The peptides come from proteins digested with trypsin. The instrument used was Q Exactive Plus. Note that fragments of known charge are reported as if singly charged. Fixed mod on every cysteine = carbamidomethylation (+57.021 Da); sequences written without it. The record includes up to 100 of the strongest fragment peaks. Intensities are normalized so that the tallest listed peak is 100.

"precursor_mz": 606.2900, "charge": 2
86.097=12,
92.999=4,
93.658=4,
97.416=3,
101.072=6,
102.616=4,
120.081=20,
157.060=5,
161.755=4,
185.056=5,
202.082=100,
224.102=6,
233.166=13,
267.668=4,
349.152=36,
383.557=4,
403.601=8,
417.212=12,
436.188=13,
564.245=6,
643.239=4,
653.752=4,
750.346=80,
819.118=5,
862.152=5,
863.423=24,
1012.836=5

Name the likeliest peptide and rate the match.
SNFISVQCEK - 99%

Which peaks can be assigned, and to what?
immonium L/I 86.097, immonium Q 101.072, immonium F 120.081, b2-NH3 185.056, b2 202.082, b3 349.152, y3 436.188, y4 564.245, y6 750.346, y7 863.423

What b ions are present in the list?
b2 and b3.